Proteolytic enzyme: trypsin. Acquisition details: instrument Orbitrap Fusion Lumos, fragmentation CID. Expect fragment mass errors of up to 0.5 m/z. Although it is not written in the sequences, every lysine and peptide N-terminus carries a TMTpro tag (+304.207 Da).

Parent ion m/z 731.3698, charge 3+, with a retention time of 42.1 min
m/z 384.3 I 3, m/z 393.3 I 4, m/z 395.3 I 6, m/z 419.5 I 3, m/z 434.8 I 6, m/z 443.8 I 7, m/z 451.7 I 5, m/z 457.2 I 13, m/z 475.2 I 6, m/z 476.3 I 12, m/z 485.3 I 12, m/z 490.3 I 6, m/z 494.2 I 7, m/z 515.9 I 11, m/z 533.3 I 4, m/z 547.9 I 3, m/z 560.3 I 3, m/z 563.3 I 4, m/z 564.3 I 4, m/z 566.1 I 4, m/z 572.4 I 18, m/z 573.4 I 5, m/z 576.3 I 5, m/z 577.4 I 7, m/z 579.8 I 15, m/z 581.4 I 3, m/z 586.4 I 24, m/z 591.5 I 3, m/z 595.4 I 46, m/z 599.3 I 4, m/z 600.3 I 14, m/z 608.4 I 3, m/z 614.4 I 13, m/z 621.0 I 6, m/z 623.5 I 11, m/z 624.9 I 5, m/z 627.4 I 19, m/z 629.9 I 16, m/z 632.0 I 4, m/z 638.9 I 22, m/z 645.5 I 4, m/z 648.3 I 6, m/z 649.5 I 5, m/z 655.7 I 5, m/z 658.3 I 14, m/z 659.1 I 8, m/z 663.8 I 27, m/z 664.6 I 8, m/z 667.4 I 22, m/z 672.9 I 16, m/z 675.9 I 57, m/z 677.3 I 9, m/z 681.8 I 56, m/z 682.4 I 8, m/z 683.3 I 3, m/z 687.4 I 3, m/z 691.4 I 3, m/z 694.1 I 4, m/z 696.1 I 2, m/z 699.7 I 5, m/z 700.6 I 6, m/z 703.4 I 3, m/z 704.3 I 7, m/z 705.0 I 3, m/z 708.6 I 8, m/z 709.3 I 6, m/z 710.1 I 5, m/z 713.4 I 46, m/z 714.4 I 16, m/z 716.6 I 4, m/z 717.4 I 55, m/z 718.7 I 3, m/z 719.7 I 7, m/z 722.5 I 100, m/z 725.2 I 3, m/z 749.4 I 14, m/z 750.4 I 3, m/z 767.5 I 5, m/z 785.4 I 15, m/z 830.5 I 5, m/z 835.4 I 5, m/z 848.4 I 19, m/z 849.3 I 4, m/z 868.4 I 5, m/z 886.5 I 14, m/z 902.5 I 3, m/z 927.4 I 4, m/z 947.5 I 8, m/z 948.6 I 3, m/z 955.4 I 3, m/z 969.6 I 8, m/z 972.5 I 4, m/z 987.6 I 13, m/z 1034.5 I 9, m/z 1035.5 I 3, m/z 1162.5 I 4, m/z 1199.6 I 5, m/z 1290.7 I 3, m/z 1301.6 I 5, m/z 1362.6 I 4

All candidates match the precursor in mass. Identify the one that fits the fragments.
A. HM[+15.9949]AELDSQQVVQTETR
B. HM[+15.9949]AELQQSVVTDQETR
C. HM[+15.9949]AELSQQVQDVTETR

B, sequence HM[+15.9949]AELQQSVVTDQETR. Matched ions (b and y): 5 for A, 19 for B and 9 for C.

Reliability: almost certain, 98%
Matched peaks: b(6)²⁺ at 515.9; y(4) at 533.3; b(7)²⁺ at 579.8; b(8)-H2O²⁺ at 614.4; b(8)²⁺ at 623.5; y(5) at 648.3; b(9)-H2O²⁺ at 663.8; b(9)²⁺ at 672.9; b(10)-H2O²⁺ at 713.4; b(10)²⁺ at 722.5; y(6) at 749.4; y(6) isotope at 750.4; y(7) at 848.4; y(7) isotope at 849.3; b(5) at 902.5; y(8) at 947.5; y(8) isotope at 948.6; y(9) at 1034.5; y(9) isotope at 1035.5; y(10) at 1162.5; y(11) at 1290.7